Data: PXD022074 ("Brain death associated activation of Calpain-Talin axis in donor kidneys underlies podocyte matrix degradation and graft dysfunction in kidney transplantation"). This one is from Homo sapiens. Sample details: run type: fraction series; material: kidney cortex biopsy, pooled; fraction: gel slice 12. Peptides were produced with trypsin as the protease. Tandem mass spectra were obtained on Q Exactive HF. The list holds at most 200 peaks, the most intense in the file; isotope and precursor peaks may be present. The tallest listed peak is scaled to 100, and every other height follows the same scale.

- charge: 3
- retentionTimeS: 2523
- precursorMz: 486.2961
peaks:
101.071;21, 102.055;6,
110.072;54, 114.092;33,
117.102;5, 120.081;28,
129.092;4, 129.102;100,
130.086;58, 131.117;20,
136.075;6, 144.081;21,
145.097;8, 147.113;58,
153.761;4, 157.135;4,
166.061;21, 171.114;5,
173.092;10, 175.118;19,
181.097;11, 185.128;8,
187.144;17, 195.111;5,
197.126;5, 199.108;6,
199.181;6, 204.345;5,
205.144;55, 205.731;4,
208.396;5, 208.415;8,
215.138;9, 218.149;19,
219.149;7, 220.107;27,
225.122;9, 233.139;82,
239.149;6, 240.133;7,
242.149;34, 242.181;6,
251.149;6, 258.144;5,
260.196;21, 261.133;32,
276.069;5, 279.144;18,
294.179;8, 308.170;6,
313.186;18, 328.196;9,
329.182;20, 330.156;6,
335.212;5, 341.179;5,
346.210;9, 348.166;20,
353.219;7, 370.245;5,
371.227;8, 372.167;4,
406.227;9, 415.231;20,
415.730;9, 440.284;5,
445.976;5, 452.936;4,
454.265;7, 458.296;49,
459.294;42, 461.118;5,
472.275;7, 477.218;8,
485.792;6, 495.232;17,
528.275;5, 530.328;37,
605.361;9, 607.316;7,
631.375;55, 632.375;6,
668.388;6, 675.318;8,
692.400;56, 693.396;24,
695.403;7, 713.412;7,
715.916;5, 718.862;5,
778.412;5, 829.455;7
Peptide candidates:
* LQKLETLTALQAK - 99%
Elemental formula: C65H117N17O20 | Monoisotopic mass: 1455.8661 Da | Error: +0.3 ppm | Source protein: Acyl-CoA-binding domain-containing protein 5 (ACBD5, Q5T8D3) | Protein positions: 467-479 | Species: Homo sapiens | Stretches of unproven order: L1-Q2, L4-T6
Fragment annotation: immonium Q (101.071) | immonium E (102.055) | y1-H2O (129.102) | y1-NH3 (130.086) | y1 (147.113) | y2 (218.149) | b2-NH3 (225.122) | b2 (242.149) | internal ALQ (313.186) | y3-H2O (328.196) | y3-NH3 (329.182) | y3 (346.210) | b3-NH3 (353.219) | b3 (370.245) | internal KLE (371.227) | y4 (459.294) | internal KLET (472.275) | y5 (530.328) | y6 (631.375) | y6 M+1 (632.375) | b6-H2O (695.403) | b6 (713.412)